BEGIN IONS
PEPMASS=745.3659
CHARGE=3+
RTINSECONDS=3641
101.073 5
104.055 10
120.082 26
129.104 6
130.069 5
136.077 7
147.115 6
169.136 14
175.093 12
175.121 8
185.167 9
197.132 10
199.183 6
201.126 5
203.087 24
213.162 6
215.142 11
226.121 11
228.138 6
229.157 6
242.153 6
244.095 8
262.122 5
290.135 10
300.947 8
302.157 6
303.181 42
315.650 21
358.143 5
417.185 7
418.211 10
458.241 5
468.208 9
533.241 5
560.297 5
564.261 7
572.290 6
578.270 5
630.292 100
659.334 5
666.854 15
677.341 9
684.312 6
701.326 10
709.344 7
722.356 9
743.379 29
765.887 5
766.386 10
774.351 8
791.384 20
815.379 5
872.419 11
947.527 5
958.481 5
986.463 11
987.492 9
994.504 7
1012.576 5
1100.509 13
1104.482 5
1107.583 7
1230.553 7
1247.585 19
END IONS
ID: MAVDFLNPVFNNELPDDQR
Confidence: confident, 99%
Lower-ranked matches: none found
Mods: none | Monoisotopic mass: 2233.0474 Da | Precursor mass error: +12.7 ppm | Share of listed intensity explained: 67% | Backbone bonds with an ion: 16 of 18 | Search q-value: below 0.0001 | Protein match: Glucose-6-phosphate isomerase (pgi, A0AB35FY63) | Protein positions: 90-108 | Taxon: Leuconostoc gelidum | Observed mass: 2233.076 Da | Order taken from the database: M1-A2, P8-V9
Fragment annotation: Imm-Q = 101.073; Imm-M = 104.055; Imm-F = 120.082; int(PV-28) = 169.136; a2 = 175.093; y1 = 175.121; int(PV) = 197.132; b2 = 203.087; int(LN) = 228.138; int(NE) = 244.095; int(FN) = 262.122; b3 = 302.157; y2 = 303.181; y5(2+) = 315.650; b4 = 417.185; y3 = 418.211; y4 = 533.241; b5 = 564.261; int(PVFNN) = 572.290; y5 = 630.292; b6-18 = 659.334; b6 = 677.341; y12(2+) = 722.356; y6 = 743.379; b7-17 = 774.351; b7 = 791.384; y7 = 872.419; y8 = 986.463; y9 = 1100.509; y10-17 = 1230.553; y10 = 1247.585

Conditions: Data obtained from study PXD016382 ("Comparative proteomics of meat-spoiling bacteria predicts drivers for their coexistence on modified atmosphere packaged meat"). The sample: material: bacterial cells; medium: meat simulation medium; time: exponential growth phase. Digest: trypsin. The mass spectrometer used was Q Exactive HF-X, with HCD as the fragmentation method.